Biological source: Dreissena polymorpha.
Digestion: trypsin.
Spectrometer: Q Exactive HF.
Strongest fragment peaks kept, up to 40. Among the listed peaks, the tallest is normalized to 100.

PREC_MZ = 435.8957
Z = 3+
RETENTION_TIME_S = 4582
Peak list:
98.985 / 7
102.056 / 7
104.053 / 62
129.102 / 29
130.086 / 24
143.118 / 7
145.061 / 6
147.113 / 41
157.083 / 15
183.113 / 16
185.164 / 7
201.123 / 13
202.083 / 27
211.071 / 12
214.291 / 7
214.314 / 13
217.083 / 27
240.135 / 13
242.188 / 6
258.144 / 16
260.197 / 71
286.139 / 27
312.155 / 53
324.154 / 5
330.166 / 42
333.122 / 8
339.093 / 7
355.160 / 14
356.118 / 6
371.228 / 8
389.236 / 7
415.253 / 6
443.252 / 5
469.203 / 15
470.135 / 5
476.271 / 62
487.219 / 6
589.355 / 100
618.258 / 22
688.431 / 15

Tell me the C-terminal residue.
The residue is lysine (K).

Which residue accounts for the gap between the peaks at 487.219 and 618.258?
The separation is 131.039, consistent with methionine (M) at residue mass 131.040.

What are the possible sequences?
{"DGISNMVISEIK": "high"}

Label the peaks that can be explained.
147.11 (y1), 260.20 (y2), 389.24 (y3), 476.27 (y4), 589.36 (y5), 688.43 (y6), 286.14 (b3), 487.22 (b5), 618.26 (b6), 129.10 (y1-H2O), 130.09 (y1-NH3), 242.19 (y2-H2O), 371.23 (y3-H2O), 355.16 (b4-H2O), 469.20 (b5-H2O), 145.06 (a2), 258.14 (a3), 183.11 (int IS-H2O), 201.12 (int IS), 202.08 (int SN), 217.08 (int SE), 312.16 (int ISE-H2O), 330.17 (int ISE), 333.12 (int SNM), 443.25 (int ISEI), 102.06 (imm(E)), 104.05 (imm(M))